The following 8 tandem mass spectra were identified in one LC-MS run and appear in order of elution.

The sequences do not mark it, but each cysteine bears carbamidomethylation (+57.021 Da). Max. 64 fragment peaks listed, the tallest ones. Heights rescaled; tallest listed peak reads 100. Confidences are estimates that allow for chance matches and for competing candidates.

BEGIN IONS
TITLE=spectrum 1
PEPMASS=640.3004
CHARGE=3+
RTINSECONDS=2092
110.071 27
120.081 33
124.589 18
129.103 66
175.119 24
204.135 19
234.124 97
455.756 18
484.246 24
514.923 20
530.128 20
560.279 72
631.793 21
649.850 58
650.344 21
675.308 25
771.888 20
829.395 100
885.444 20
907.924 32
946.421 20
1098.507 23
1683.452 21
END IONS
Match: NFDEDERKPLDGSSGPR (fairly confident)
Ions assigned: y_1 = 175.119, y_6 = 560.279, y_7 = 675.308, y_9 = 885.444, y_12^2 = 649.850, y_14^2 = 771.888, y_14^3 = 514.923, y_15^2 = 829.395, a_2 = 234.124, imm. F = 120.081

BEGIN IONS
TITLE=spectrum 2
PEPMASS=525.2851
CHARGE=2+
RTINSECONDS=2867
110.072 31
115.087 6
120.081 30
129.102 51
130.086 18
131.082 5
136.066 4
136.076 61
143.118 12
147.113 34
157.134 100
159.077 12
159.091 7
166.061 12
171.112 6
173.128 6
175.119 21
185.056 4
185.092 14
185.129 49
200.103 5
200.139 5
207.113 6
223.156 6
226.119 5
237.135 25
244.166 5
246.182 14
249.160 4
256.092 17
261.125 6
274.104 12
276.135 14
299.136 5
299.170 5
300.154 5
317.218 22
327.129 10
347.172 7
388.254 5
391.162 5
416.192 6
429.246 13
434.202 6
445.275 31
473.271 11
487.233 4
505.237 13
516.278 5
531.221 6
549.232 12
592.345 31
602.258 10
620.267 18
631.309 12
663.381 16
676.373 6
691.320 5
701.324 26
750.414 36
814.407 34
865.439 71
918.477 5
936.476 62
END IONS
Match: IADSAFGAAVK (confident)
Ions assigned: y_1 = 147.113, y_2 = 246.182, y_3 = 317.218, y_4 = 388.254, y_5 = 445.275, y_6 = 592.345, y_7 = 663.381, y_8 = 750.414, y_9 = 865.439, y_10 = 936.476, b_2 = 185.129, b_3 = 300.154, y_1-18 = 129.102, y_1-17 = 130.086, y_10-18 = 918.477, a_2 = 157.134, p-18^2 = 516.278, int(SA-28) = 131.082, int(AV-28) = 143.118, int(SA) = 159.077, int(AV) = 171.112, int(GAA) = 200.103, int(ADS-18) = 256.092, int(ADS) = 274.104, int(AFG) = 276.135, int(GAAV) = 299.170, int(AFGA) = 347.172, imm. F = 120.081

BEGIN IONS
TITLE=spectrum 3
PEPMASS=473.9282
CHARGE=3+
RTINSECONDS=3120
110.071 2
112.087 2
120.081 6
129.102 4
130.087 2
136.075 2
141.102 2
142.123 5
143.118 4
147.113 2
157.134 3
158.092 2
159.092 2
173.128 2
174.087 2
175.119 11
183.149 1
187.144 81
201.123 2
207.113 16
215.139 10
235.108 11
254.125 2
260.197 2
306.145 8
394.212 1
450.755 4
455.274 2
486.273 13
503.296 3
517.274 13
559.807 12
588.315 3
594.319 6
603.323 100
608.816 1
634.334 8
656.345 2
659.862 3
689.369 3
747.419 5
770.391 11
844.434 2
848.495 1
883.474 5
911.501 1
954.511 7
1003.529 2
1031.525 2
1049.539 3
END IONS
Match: TISFAINRPASSR (confident)
Ions assigned: y_1 = 175.119, y_5 = 517.274, y_7^2 = 394.212, y_8^2 = 450.755, y_9^2 = 486.273, y_10^2 = 559.807, y_11^2 = 603.323, y_12^2 = 659.862, b_2 = 215.139, y_1-17 = 158.092, y_6-17 = 656.345, y_7-17 = 770.391, y_8-17 = 883.474, y_9-17 = 954.511, y_11-18^2 = 594.319, a_2 = 187.144, int(IS-28) = 173.128, int(IS) = 201.123, int(SF-28) = 207.113, int(SF) = 235.108, int(SFA) = 306.145, int(AINR) = 455.274, imm. R-17 = 112.087, imm. F = 120.081

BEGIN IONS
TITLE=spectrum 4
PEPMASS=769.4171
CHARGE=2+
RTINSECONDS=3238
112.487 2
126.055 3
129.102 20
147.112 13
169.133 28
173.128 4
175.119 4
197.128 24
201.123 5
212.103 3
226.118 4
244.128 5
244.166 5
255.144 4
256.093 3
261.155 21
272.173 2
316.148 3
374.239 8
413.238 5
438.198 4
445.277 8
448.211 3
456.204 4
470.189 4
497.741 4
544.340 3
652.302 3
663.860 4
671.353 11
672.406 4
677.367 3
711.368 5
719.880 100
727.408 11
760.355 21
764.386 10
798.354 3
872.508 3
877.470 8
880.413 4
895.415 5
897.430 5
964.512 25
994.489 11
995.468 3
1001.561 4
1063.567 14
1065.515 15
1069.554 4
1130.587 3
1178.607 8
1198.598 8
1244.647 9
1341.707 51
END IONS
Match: VPPNEESLQVAINK (confident)
Ions assigned: y_1 = 147.112, y_2 = 261.155, y_3 = 374.239, y_4 = 445.277, y_5 = 544.340, y_6 = 672.406, y_9 = 1001.561, y_11 = 1244.647, y_12 = 1341.707, y_12^2 = 671.353, y_13^2 = 719.880, b_2 = 197.128, b_9 = 994.489, y_1-18 = 129.102, y_2-17 = 244.128, y_13-17^2 = 711.368, a_2 = 169.133, int(SL-28) = 173.128, int(SL) = 201.123, int(PN) = 212.103, int(PPNE) = 438.198, int(PNEE) = 470.189

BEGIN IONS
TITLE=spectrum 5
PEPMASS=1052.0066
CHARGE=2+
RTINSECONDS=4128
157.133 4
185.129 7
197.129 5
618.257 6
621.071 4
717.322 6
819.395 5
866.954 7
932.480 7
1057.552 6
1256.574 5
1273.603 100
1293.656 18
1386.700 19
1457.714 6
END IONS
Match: ALVDSCALPEDLSNENSIR (fairly confident)
Ions assigned: y_7 = 819.395, y_8 = 932.480, y_11 = 1273.603, y_12 = 1386.700, y_13 = 1457.714, b_2 = 185.129, b_7 = 717.322, y_11-17 = 1256.574, a_2 = 157.133

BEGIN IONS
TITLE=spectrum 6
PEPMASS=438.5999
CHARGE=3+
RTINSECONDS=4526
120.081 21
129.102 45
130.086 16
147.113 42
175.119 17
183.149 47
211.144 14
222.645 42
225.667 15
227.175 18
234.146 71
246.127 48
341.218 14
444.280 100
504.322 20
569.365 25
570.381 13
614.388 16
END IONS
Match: KVLLDMGLPLSK (fairly confident)
Ions assigned: y_1 = 147.113, y_2 = 234.146, y_4 = 444.280, y_4^2 = 222.645, y_6 = 614.388, b_5 = 569.365, y_1-18 = 129.102, y_1-17 = 130.086, b_2-17 = 211.144, int(LL) = 227.175

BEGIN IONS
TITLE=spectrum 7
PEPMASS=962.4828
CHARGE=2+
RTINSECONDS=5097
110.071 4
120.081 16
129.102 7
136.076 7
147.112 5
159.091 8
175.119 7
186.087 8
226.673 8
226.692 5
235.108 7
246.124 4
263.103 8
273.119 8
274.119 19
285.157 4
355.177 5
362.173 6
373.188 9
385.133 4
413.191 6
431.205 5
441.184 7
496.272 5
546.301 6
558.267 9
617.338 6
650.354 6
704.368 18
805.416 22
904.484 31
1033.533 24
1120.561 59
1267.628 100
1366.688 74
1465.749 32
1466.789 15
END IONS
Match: GQSWVVFSEVTSASNAVR (confident)
Ions assigned: y_1 = 175.119, y_5 = 546.301, y_6 = 617.338, y_7 = 704.368, y_8 = 805.416, y_9 = 904.484, y_10 = 1033.533, y_11 = 1120.561, y_12 = 1267.628, y_13 = 1366.688, b_2 = 186.087, b_3 = 273.119, b_5 = 558.267, b_4-18 = 441.184, int(FS) = 235.108, int(SW-28) = 246.124, int(SW) = 274.119, int(NAV) = 285.157, int(SWV-18) = 355.177, int(SWV) = 373.188, imm. F = 120.081, imm. W = 159.091

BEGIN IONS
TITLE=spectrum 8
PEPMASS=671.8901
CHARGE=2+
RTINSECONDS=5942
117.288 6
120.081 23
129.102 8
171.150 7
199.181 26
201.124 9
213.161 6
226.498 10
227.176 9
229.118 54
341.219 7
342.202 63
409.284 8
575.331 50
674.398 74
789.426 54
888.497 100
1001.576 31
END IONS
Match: IDLIVDVPVFGR (confident)
Ions assigned: y_5 = 575.331, y_6 = 674.398, y_7 = 789.426, y_8 = 888.497, y_9 = 1001.576, b_2 = 229.118, b_3 = 342.202, a_2 = 201.124, int(LI-28) = 199.181, int(IV) = 213.161, int(LI) = 227.176, imm. F = 120.081

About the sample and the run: Sample: Solanum lycopersicum. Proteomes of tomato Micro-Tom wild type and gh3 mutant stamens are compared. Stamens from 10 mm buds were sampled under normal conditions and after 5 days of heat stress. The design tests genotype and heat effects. Protease used: trypsin. Spectrometer: Q Exactive.